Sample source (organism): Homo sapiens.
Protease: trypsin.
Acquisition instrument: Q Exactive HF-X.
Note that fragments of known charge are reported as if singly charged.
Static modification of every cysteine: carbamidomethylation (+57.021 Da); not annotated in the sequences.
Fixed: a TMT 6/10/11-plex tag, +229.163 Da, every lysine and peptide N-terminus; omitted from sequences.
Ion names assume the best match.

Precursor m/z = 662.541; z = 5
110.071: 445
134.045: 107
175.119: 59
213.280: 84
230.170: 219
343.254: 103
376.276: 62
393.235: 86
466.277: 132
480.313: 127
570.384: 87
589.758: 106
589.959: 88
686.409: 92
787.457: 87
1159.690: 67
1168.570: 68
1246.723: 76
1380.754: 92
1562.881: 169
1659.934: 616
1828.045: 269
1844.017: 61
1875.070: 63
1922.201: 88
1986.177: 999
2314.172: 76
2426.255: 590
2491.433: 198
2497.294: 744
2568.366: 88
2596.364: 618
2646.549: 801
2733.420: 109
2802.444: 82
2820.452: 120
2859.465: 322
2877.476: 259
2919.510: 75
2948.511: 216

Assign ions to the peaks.
134.045 -> y1 +D | 343.254 -> b1 +L | 480.313 -> b2 +H | 1380.754 -> b8 | 1875.070 -> b10 +KH | 2426.255 -> b15 | 2497.294 -> b16 +A | 2596.364 -> b17 +V | 2733.420 -> b18 +H | 2820.452 -> b19 +S | 2877.476 -> b20 +G | 2948.511 -> b21 +A | 2802.444 -> b19-H2O | 2859.465 -> b20-H2O | 2568.366 -> a17 | 110.071 -> immonium H | 230.170 -> whole tag

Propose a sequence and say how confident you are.
1) LHPESKDDKHGSYEDAVHSGALND - confident

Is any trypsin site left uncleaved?
2 missed: after K6 and K9.